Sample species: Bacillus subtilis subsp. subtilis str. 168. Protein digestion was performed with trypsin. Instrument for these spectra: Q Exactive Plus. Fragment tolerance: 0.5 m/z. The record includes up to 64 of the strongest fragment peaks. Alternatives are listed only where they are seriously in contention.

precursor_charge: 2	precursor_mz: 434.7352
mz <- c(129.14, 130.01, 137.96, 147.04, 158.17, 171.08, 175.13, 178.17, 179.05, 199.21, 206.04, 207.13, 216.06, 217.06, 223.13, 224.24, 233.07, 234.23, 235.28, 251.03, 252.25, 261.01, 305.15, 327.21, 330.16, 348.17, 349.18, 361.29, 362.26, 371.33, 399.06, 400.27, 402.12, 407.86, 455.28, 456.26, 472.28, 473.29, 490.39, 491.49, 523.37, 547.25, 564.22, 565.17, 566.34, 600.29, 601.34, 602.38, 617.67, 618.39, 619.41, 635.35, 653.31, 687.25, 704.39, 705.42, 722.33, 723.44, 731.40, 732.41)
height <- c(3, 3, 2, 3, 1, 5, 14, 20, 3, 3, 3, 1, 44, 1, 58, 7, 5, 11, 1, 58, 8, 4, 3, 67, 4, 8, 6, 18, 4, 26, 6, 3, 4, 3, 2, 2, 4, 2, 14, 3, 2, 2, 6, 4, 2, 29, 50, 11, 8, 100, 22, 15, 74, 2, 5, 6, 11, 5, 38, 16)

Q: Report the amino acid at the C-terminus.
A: Lysine (K)

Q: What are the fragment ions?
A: y1 at 147.04, y2 at 234.23, y3 at 305.15, y5 at 490.39, y6 at 618.39, y7 at 731.40, b2 at 251.03, b5 at 564.22, b6 at 635.35, b7 at 722.33, y1-H2O at 129.14, y5-H2O at 472.28, y6-H2O at 600.29, b2-H2O at 233.07, b3-H2O at 361.29, b7-H2O at 704.39, b7-NH3 at 705.42, a2 at 223.13, y5 iso1 at 491.49, y6 iso1 at 619.41, b7 iso1 at 723.44, y7 iso1 at 732.41

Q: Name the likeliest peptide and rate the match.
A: HIQANASK (confident, 99%)

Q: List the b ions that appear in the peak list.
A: b2, b5, b6 and b7.

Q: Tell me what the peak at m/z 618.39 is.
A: Assignment for m/z 618.39: y6, i.e. the last 6 residues (QANASK), charge 1+.